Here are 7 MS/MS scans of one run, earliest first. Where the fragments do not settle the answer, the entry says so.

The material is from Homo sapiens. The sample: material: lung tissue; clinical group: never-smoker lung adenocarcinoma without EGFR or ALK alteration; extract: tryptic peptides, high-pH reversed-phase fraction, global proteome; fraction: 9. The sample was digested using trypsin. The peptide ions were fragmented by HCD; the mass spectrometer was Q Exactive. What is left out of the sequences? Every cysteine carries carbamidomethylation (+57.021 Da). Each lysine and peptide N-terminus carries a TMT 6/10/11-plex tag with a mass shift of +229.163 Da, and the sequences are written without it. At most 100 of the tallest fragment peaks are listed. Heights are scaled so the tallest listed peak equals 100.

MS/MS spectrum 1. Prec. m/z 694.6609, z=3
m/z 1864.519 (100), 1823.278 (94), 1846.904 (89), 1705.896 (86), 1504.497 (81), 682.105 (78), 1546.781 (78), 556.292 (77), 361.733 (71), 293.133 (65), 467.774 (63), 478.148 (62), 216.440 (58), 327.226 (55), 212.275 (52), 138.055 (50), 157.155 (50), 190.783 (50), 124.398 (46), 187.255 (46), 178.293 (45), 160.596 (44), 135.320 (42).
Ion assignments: nothing assigned
Proposed peptides: unassigned

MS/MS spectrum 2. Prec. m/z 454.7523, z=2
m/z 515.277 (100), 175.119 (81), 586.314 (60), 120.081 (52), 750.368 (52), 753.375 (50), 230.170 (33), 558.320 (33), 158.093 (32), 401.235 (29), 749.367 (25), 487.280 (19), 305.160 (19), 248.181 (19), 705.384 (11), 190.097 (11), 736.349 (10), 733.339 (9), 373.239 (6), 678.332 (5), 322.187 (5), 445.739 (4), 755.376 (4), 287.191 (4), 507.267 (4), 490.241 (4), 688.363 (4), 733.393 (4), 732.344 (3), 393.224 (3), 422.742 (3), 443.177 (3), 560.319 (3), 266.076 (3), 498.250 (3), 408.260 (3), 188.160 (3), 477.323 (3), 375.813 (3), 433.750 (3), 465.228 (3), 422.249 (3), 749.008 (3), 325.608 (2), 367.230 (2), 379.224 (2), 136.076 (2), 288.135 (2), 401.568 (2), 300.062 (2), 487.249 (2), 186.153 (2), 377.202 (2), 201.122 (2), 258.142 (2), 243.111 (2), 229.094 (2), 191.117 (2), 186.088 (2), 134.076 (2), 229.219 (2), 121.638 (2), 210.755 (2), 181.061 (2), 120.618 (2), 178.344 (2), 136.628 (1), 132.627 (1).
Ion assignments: nothing assigned
Proposed peptides: not identified

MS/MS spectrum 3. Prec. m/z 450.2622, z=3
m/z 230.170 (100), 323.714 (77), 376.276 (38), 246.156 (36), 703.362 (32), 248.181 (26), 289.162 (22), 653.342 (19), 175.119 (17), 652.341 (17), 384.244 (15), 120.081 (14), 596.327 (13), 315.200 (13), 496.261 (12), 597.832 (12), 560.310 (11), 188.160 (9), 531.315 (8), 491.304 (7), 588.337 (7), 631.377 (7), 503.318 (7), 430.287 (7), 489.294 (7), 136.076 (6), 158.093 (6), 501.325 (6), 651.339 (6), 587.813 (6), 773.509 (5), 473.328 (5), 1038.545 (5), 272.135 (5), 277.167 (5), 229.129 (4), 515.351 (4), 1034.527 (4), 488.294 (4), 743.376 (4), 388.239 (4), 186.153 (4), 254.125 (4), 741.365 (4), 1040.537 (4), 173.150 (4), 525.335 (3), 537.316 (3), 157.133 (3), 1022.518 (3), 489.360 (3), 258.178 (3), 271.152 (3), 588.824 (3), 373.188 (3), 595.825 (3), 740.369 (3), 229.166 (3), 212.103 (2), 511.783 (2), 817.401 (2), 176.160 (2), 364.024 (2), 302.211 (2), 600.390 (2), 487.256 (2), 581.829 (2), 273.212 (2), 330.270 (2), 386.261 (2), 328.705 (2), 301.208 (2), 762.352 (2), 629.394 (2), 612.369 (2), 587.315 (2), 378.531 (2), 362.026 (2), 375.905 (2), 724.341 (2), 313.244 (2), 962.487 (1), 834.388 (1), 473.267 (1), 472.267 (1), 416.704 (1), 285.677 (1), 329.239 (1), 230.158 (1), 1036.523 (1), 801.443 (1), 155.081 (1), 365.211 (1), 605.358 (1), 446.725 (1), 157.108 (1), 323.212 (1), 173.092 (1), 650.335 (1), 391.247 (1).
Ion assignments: nothing assigned
Proposed peptides: unknown

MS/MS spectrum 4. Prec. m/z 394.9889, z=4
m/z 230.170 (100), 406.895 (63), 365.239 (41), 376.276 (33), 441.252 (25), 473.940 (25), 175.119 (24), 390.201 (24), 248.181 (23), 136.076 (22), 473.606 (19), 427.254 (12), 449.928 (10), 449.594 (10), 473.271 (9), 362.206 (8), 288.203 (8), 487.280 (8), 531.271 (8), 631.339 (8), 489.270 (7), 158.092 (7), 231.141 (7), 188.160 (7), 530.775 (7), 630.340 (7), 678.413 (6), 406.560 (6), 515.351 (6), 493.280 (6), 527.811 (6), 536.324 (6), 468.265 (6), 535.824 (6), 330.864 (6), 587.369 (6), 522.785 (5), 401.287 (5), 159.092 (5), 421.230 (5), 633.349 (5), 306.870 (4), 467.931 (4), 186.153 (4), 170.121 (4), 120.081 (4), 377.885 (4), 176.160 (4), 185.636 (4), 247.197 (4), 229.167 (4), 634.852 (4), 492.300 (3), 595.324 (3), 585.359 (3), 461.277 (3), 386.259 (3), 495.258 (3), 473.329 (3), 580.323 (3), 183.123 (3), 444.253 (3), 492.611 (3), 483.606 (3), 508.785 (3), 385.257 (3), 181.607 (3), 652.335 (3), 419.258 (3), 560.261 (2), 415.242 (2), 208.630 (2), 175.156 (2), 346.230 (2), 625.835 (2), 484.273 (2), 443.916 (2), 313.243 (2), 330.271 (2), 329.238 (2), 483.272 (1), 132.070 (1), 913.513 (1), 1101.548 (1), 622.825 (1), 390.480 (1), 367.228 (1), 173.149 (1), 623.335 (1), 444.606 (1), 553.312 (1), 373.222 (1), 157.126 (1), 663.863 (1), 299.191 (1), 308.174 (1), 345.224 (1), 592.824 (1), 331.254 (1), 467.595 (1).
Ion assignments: nothing assigned
Proposed peptides: unassigned

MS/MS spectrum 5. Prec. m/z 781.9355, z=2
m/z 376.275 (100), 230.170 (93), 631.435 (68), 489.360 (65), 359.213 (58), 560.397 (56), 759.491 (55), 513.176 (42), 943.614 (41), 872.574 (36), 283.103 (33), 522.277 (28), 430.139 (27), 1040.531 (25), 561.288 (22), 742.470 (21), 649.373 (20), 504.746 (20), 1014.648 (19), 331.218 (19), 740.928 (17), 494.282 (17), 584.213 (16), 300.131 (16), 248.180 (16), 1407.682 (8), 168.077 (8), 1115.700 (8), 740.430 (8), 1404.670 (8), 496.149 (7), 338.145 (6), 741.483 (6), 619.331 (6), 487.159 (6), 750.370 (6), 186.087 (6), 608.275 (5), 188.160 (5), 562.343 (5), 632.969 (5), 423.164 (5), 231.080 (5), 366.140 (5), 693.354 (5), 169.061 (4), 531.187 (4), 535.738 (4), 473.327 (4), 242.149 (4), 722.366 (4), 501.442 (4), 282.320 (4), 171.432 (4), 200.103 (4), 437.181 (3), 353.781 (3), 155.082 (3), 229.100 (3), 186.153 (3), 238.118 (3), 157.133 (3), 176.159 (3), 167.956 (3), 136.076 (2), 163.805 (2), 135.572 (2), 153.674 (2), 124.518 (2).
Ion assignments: nothing assigned
Proposed peptides: unknown
Part of the spectrum fits: EYPMYSGEK, 2+, precursor 781.40. Ions: y1+ at 376.275, b2+ at 522.277, y3+ at 562.343, b3+ at 619.331, y4+ at 649.373, b4+ at 750.370, y7+ at 1040.531

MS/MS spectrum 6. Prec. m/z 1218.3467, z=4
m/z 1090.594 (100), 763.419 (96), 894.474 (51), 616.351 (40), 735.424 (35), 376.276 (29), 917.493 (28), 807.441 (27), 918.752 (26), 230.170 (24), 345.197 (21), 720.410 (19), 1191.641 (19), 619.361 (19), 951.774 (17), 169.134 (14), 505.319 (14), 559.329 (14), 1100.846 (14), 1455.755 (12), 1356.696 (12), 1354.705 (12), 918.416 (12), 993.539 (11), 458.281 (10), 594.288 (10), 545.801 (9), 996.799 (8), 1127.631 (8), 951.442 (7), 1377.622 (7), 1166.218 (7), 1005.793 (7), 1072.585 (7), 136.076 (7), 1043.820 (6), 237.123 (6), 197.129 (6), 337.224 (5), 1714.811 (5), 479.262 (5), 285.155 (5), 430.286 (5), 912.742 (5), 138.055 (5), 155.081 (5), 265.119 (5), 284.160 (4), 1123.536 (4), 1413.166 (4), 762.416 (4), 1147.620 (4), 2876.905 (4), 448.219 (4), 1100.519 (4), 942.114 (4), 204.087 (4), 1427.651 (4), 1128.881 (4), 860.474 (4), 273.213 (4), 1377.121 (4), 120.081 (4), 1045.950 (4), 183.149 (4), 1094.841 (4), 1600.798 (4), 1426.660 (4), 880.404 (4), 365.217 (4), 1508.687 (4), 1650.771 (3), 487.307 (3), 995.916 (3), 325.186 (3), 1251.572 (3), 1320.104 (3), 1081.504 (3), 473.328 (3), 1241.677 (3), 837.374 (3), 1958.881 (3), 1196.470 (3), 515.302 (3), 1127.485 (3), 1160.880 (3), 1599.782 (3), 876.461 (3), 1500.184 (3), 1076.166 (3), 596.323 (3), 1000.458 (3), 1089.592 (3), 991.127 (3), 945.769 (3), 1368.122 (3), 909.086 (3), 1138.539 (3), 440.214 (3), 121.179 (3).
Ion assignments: nothing assigned
Proposed peptides: none found

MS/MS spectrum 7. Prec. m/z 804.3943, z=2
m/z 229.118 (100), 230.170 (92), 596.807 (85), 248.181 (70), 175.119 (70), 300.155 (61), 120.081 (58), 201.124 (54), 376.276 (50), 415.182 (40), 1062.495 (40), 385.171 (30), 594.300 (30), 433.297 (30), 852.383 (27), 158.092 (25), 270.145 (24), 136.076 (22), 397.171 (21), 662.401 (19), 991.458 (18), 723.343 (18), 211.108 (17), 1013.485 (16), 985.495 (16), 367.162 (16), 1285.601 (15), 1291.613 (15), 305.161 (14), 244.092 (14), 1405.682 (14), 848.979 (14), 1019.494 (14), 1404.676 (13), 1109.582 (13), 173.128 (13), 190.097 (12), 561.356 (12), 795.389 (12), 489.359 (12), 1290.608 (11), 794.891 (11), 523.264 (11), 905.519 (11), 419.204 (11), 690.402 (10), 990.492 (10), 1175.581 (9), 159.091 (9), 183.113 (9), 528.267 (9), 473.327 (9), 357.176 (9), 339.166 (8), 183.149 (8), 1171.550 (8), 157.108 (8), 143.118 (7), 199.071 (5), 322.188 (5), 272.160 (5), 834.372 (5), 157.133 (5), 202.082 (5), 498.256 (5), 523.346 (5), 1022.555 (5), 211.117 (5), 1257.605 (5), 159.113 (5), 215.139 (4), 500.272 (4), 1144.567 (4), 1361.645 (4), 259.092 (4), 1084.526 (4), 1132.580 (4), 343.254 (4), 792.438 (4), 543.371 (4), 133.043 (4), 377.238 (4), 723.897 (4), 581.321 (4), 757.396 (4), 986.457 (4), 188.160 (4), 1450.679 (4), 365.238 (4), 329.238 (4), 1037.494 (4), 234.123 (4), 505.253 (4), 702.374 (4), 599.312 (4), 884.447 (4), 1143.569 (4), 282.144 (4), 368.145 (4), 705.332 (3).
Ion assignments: nothing assigned
Proposed peptides: unknown